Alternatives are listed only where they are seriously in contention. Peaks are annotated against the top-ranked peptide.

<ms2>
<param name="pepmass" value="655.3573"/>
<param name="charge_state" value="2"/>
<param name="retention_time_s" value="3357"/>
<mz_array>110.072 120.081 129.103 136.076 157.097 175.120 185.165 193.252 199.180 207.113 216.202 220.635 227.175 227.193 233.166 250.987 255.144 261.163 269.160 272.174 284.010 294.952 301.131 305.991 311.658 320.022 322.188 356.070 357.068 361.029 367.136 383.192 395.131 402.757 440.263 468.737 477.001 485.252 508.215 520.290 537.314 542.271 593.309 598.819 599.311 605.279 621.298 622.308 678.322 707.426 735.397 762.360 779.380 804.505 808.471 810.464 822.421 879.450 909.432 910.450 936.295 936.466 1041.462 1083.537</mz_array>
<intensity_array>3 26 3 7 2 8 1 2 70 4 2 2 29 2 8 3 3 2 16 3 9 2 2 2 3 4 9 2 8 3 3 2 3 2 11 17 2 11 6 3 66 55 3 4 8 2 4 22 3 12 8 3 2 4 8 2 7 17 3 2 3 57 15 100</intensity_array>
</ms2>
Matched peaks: 110.07 immonium H, 120.08 immonium F, 136.08 immonium Y, 175.12 y1, 199.18 a2, 227.18 b2, 301.13 int. HY, 322.19 y2, 468.74 y8^2, 485.25 y3, 542.27 y9^2, 598.82 y10^2, 605.28 y4-NH3, 622.31 y4, 735.40 y5, 822.42 y6, 879.45 y7, 936.47 y8, 1083.54 y9
Interpretation: LIFGGSIHYFR
Confidence: high, 99%
Next best: n/a
Mods: none
Molecular formula: C64H92N16O14
Calculated mass: 1308.6979 Da
Precursor mass error: +1.6 ppm
Intensity explained: 64%
Backbone bonds with an ion: 10 of 10
Source protein: Beta-galactosidase-1-like protein 3 (GLB1L3, Q8NCI6)
Organism: Homo sapiens
Residues the ladder does not order: none

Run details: Source organism: Homo sapiens. How were the ions fragmented? By HCD.